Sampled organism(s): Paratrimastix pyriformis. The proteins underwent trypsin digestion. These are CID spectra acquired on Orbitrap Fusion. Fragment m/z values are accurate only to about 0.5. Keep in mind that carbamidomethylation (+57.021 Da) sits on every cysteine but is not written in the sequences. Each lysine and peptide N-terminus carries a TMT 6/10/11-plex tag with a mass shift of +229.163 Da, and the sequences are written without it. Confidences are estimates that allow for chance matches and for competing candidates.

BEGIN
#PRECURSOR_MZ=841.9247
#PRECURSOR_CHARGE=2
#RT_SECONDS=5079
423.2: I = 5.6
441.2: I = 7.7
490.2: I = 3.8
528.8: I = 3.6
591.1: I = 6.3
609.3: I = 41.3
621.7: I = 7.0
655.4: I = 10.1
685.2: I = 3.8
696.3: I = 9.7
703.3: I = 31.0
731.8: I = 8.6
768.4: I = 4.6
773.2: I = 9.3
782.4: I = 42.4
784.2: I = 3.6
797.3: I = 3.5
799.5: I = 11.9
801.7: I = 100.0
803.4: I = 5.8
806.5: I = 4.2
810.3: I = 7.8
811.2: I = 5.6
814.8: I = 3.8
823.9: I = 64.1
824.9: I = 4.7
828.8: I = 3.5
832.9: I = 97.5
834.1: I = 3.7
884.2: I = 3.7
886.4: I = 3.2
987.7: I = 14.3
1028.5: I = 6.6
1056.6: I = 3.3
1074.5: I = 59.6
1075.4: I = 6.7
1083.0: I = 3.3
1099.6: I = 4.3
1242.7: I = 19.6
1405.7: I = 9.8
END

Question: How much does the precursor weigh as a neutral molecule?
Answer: The value is 1681.835 Da, the product of (m/z − 1.00728) and 2.

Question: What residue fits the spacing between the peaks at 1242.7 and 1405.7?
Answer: Spacing 163.0 -> tyrosine (Y), residue mass 163.1.

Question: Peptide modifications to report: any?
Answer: No.

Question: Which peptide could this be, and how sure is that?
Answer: GPSLAGSSTSPAYGTT (confident)

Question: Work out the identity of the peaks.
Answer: 423.2 [y4-H2O] | 441.2 [y4] | 609.3 [y6] | 655.4 [b5] | 696.3 [y7] | 797.3 [y8] | 799.5 [b7] | 832.9 [prec-H2O^2+] | 886.4 [b8] | 987.7 [b9] | 1028.5 [y11] | 1056.6 [b10-H2O] | 1074.5 [b10] | 1075.4 [b10 iso1] | 1099.6 [y12] | 1242.7 [b12] | 1405.7 [b13]

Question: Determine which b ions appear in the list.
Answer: b5, b7, b8, b9, b10, b12 and b13.

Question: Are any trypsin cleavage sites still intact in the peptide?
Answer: The peptide contains none.

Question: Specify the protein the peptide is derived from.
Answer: Niemann-Pick type protein 1B (PAPYR_1949, A0ABQ8UVJ2), residues 1283 to 1298.

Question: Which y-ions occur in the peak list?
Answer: y4, y6, y7, y8, y11 and y12.